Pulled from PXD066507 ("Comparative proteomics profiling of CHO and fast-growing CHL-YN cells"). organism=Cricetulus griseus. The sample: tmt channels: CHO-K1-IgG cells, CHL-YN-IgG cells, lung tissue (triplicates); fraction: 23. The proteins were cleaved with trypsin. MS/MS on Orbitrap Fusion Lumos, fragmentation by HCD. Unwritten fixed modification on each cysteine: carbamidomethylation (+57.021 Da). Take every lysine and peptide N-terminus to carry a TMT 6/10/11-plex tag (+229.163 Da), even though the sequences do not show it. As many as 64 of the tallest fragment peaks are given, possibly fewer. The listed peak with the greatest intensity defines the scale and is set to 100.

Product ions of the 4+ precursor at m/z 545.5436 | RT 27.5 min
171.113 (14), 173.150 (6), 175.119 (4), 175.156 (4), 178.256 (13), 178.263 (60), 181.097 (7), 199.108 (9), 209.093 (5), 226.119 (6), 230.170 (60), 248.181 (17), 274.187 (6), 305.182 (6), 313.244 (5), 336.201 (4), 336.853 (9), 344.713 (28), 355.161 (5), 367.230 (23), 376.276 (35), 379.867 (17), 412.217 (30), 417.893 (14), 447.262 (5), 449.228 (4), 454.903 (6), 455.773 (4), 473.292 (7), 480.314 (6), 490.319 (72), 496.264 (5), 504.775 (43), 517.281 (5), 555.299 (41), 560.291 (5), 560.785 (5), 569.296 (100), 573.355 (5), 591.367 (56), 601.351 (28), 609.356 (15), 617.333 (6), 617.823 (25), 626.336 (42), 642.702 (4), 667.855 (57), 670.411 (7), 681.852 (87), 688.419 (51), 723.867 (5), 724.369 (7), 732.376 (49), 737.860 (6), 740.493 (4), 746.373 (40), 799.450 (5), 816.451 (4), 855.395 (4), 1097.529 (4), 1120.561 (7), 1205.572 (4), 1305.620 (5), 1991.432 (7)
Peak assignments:
569.296	b7^2+
681.852	b9^2+
490.319	y2
230.170	intact tag
591.367	y3
688.419	y4
504.775	b6^2+
746.373	b10^2+
376.276	y1
412.217	b8^3+
344.713	y4^2+
617.823	b8^2+
367.230	b1
379.867	b7^3+
609.356	b3
171.113	internal PT-CO
336.853	b6^3+
199.108	internal PT
181.097	internal PT-H2O
473.292	y2-NH3
1120.561	b7-NH3
670.411	y4-H2O
305.182	b3^2+
226.119	internal PQ
480.314	b2
737.860	b10-NH3^2+
454.903	b9^3+
560.785	b7-NH3^2+
355.161	internal EPQ
496.264	b6-NH3^2+
799.450	y5-H2O
573.355	y3-H2O
447.262	b5^2+
560.291	b7-H2O^2+
336.201	y4-NH3^2+
Rank 1: HLEQRDEPQEPTNK - 0.99
PTMs: only the fixed ones
Formula: C87[13C]8H153N25[15N]2O31
Error: +0.8 ppm
Explained intensity: 66%
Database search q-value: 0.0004
Precursor neutral mass: 2178.145 Da
Order not fixed by the main ion series: Q4-R5